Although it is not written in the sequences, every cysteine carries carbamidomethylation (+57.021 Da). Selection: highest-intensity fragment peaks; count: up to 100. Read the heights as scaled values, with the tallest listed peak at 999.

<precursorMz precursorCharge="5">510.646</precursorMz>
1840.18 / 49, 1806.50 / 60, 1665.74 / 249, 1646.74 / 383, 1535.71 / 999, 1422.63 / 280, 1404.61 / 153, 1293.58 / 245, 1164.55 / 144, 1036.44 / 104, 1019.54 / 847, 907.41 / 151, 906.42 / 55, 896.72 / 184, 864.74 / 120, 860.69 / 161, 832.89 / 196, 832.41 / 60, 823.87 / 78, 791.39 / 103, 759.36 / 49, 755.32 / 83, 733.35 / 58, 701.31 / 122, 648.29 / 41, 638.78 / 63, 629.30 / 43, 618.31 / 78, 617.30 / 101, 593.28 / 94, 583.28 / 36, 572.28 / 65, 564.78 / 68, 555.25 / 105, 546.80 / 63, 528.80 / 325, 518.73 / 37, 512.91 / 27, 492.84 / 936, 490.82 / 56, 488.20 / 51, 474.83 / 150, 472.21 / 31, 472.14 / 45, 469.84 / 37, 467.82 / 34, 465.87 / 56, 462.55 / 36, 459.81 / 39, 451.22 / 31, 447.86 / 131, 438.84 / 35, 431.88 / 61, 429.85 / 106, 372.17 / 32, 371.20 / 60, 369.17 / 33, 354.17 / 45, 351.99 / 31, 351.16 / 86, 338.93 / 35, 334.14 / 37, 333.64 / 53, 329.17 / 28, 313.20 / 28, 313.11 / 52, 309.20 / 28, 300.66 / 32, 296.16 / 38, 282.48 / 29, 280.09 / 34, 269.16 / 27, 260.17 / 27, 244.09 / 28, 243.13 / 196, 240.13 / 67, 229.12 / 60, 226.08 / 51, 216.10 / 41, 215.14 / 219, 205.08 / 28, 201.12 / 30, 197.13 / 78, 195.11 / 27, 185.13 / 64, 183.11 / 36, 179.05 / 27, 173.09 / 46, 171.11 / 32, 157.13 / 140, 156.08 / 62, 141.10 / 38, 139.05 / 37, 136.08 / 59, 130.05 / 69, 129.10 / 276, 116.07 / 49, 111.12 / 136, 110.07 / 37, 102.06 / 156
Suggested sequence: KGGQSNEALELEEKESSDEERGK - 0.99
PTMs: none | Chemical formula: C102H169N31O45 | Calculated monoisotopic mass: 2548.1889 Da | Intensity explained: 39% | Source protein: Small integral membrane protein 24 (Smim24, Q0VG18) | Observed mass: 2548.194 Da | Residues whose order the peaks leave open: K1-Q4, S5-N6, E19-K23
Peak labels: y13 (1535.71); y14-H2O (1646.74); y12 (1422.63); y1-H2O (129.10); y11 (1293.58); y14 2+ (832.89); imm. E (102.06); y12-H2O (1404.61); y8 (907.41); y10 (1164.55); b7 (701.31); b6-NH3 (555.25); y9 (1036.44); y15 3+ (593.28); b7 2+ (351.16); b8-NH3 (755.32); y5 (618.31); y14-H2O 2+ (823.87); b6 (572.28); y11-NH3 2+ (638.78); b4 (371.20); y6 (733.35); y13-H2O 2+ (759.36); b4-NH3 (354.17); y9 2+ (518.73); y5-H2O 2+ (300.66); internal-ELE (372.17); internal-EERG (472.21)

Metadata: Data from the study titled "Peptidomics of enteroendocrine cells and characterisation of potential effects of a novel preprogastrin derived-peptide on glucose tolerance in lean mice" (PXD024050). Sample species: Mus musculus. Digestion enzyme: none used. Mass spectrometer: Q Exactive.